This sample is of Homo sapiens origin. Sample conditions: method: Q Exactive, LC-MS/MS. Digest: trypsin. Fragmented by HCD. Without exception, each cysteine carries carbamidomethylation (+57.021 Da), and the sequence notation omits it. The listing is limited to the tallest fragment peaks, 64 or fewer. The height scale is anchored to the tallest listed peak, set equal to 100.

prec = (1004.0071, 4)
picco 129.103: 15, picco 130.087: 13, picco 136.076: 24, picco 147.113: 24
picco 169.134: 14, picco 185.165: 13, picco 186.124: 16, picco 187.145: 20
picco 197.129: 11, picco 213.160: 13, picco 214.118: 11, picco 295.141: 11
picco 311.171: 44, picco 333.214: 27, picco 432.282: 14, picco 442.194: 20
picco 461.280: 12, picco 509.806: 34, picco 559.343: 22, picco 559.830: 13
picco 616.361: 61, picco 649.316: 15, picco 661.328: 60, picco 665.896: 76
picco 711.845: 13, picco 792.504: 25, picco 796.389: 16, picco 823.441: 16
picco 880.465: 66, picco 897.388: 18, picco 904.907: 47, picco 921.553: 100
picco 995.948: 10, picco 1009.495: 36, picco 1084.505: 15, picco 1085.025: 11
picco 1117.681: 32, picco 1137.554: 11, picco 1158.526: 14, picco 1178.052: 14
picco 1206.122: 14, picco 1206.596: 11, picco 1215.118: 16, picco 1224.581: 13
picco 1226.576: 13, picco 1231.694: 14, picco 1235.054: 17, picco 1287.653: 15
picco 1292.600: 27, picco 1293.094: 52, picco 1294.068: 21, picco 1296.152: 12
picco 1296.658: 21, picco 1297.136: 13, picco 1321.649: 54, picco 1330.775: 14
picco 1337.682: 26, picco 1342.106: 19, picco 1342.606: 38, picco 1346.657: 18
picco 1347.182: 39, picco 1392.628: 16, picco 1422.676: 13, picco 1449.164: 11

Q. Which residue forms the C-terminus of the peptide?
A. Lysine, symbol K.

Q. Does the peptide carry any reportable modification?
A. Yes. To be listed: deamidation on N16.

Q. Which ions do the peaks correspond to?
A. 147.11 (y(1)), 333.21 (y(3)), 432.28 (y(4)), 823.44 (y(7)), 880.47 (y(8)), 1009.50 (y(9)), 1137.55 (y(10)), 1224.58 (y(11)), 1321.65 (y(12)), 661.33 (y(12)²⁺), 1422.68 (y(13)), 711.85 (y(13)²⁺), 1235.05 (y(23)²⁺), 1292.60 (y(24)²⁺), 1342.11 (y(25)²⁺), 213.16 (b(2)), 792.50 (b(8)), 921.55 (b(9)), 461.28 (b(9)²⁺), 509.81 (b(10)²⁺), 1117.68 (b(11)), 559.34 (b(11)²⁺), 1231.69 (b(12)), 616.36 (b(12)²⁺), 1330.78 (b(13)), 665.90 (b(13)²⁺), 1296.15 (b(25)²⁺), 1346.66 (b(26)²⁺), 129.10 (y(1)-H2O), 130.09 (y(1)-NH3), 1206.60 (y(11)-H2O), 1226.58 (y(23)-NH3²⁺), 1206.12 (b(24)-NH3²⁺), 1287.65 (b(25)-NH3²⁺), 1337.68 (b(26)-H2O²⁺), 185.17 (a(2)), 169.13 (internal-PV-CO), 186.12 (internal-VN-CO), 197.13 (internal-PV), 214.12 (internal-VN), 311.17 (internal-PVN), 442.19 (internal-PSQE), 136.08 (imm(Y)), 1293.09 (y(24)²⁺ iso1), 1296.66 (b(25)²⁺ iso1), 1342.61 (y(25)²⁺ iso1)

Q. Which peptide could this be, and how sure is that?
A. VLGPRGLVEPVNVVDN(deam)GDGTHTVTYTPSQEGPYMVSVK, near certain

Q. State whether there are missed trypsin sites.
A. No cut occurred after R5, so the count is 1.

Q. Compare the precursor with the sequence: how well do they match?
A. Theoretical m/z = 1004.0045, thus error = +2.6 ppm.